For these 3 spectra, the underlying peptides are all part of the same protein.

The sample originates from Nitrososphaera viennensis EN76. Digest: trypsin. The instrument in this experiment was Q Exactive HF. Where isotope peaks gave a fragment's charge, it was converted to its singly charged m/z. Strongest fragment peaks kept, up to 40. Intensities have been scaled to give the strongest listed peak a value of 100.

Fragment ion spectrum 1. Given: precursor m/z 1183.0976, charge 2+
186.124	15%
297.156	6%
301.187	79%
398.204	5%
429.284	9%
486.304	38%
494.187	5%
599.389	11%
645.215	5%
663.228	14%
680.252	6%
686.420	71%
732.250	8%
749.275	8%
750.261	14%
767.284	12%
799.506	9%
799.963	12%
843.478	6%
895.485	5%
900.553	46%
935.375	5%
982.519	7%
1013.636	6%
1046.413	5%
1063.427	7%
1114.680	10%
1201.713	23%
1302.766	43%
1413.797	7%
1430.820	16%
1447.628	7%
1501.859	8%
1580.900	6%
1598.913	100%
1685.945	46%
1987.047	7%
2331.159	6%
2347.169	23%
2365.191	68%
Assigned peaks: 301.19: y3 +PGK, 429.28: y4 +K, 486.30: y5 +G, 599.39: y6 +I, 686.42: y7 +S, 799.51: y8 +I, 900.55: y9 +T, 1013.64: y10 +I, 1114.68: y11 +T, 1201.71: y12 +S, 1302.77: y13 +T, 1430.82: y14 +Q, 1501.86: y15 +A, 1598.91: y16 +P, 799.96: y16++, 1685.95: y17 +S, 843.48: y17++, 494.19: b4, 680.25: b6 +GE, 767.28: b7 +S, 935.38: b9 +PA, 1063.43: b10 +Q, 186.12: y2-H2O, 1413.80: y14-NH3, 1580.90: y16-H2O, 663.23: b6-NH3, 749.28: b7-H2O, 750.26: b7-NH3, 1046.41: b10-NH3, 1447.63: b14-H2O, 2365.19: precursor, 297.16: PAQ internal, 398.20: PAQT internal
Putative peptide: YTDNGESPAQTSTITISIGKPGK (very high, 99%)

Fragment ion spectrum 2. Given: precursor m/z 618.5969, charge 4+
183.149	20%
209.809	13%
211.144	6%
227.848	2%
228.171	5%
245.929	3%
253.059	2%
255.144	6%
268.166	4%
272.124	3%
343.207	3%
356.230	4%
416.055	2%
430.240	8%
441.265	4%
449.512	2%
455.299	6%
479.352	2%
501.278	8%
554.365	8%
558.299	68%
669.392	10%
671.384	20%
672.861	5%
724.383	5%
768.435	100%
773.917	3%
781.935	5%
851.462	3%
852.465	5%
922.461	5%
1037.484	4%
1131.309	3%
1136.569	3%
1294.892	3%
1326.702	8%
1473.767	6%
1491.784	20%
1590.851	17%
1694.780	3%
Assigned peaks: 343.21: y3 +APR, 430.24: y4 +S, 501.28: y5 +A, 558.30: y6 +G, 671.38: y7 +I, 768.44: y8 +P, 441.27: y9++ +L, 228.17: b2 +VK, 356.23: b3 +Q, 455.30: b4 +V, 554.37: b5 +V, 669.39: b6 +D, 672.86: b12++, 1491.78: b13 +F, 1590.85: b14 +V, 852.47: b15++ +L, 255.14: y2-NH3, 211.14: b2-NH3, 1326.70: b12-H2O, 1473.77: b13-H2O, 268.17: PIG internal
Putative peptide: VKQVVDPSKDFTFVLPIGASAPR (very high, 99%)

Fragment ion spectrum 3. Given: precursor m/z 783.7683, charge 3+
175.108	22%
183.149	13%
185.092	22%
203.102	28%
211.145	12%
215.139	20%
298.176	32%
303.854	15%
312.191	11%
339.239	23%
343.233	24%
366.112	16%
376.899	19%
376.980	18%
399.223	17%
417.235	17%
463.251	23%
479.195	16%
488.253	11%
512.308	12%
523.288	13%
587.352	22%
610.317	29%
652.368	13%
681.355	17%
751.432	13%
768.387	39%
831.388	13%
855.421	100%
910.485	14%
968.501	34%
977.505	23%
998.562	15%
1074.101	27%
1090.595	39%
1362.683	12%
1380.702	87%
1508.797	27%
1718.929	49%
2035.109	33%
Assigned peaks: 175.11: y3++ +TTK, 463.25: y5 +GG, 610.32: y6 +F, 681.36: y7 +A, 768.39: y8 +S, 855.42: y9 +S, 968.50: y10 +L, 1380.70: y14, 1508.80: y15 +K, 1718.93: y17 +PL, 910.49: y18++ +T, 1074.10: y21++ +LTL, 203.10: b2 +TT, 417.24: b4 +LT, 1362.68: y14-H2O, 185.09: b2-H2O, 298.18: b3-H2O, 399.22: b4-H2O, 512.31: b5-H2O, 183.15: PL-CO internal, 211.15: PL internal, 215.14: TL internal, 312.19: LTP internal, 339.24: PLK internal, 652.37: PLKPTD internal
Putative peptide: TTLTLTPLKPTDVLSSAFGGTTK (very high, 99%)

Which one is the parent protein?
Uncharacterized protein (NVIE_016740, A0A060HS03).

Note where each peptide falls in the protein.
YTDNGESPAQTSTITISIGKPGK (574-596), TTLTLTPLKPTDVLSSAFGGTTK (904-926), VKQVVDPSKDFTFVLPIGASAPR (1066-1088).

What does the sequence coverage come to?
Residue count: 69 covered of 1202 total (6%).